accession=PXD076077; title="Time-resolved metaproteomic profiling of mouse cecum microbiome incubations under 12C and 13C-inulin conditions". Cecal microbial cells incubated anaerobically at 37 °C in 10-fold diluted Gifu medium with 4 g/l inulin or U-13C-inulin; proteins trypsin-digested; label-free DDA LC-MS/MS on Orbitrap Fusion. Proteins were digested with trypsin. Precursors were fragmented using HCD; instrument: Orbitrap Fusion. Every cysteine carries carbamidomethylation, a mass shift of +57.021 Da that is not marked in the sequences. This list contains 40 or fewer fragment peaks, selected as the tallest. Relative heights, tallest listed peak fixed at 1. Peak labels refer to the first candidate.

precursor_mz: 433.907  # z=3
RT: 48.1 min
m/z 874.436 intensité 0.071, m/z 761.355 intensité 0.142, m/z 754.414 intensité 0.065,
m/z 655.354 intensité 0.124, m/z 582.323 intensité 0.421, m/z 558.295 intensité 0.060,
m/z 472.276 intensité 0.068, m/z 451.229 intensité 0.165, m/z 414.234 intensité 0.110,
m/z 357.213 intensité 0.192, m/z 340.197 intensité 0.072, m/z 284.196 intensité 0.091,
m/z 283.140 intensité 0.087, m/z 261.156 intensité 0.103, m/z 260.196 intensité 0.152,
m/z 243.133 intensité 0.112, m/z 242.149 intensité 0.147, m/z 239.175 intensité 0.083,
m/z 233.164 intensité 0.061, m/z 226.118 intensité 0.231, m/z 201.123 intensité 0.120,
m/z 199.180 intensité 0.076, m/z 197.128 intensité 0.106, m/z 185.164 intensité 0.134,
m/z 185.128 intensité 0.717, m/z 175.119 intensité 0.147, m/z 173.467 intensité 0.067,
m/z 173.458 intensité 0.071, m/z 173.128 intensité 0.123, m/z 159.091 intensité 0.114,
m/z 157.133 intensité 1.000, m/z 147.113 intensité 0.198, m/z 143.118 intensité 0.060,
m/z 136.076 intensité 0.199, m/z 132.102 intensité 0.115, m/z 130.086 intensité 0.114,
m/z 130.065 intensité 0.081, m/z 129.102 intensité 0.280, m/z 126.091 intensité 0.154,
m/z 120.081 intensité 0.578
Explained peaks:
147.113: y1+
261.156: y2+
761.355: y6+
874.436: y7+
558.295: y10++
185.128: b2+
242.149: b3+
129.102: y1-H2O+
130.086: y1-NH3+
157.133: a2+
136.076: imm(Y)
Proposed sequence: ALGALLAHYENK
ID confidence: 99%
PTMs: none; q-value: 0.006; Stretches of unproven order: A1-L2, A4-L5, A7-E10